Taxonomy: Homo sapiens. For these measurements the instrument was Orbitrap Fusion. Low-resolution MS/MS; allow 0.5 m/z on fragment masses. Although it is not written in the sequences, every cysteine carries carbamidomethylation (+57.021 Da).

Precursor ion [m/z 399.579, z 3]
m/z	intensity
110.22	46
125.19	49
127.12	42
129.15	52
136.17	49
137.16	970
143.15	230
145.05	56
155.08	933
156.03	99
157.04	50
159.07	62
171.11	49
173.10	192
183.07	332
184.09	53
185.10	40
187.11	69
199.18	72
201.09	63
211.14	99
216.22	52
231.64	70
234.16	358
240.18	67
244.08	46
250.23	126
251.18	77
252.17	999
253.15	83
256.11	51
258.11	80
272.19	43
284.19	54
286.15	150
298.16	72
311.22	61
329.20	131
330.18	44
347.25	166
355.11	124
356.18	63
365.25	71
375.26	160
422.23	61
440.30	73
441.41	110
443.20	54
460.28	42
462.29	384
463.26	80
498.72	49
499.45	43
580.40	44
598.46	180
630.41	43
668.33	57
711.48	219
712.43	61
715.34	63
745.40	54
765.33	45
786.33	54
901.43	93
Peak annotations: 155.08 (y1), 252.17 (y2), 365.25 (y3), 462.29 (y4), 231.64 (y4²⁺), 598.46 (y5), 711.48 (y6), 441.41 (y8²⁺), 201.09 (b2), 137.16 (y1-H2O), 234.16 (y2-H2O), 347.25 (y3-H2O), 298.16 (b3-H2O), 355.11 (b4-H2O), 173.10 (a2), 183.07 (b2-H2O or y3²⁺), 463.26 (y4 M+1), 712.43 (y6 M+1)
Interpretation: EADGILK[+8.0142]PLPK[+8.0142], very high, 99%
Elemental formula: C42[13C]12H93N9[15N]4O16
Calculated mass: 1195.7147 Da
Intensity explained: 63%
Bond coverage: 8 of 10
Taxon: Homo sapiens
Residues whose order the peaks leave open: E1-A2, G4-I5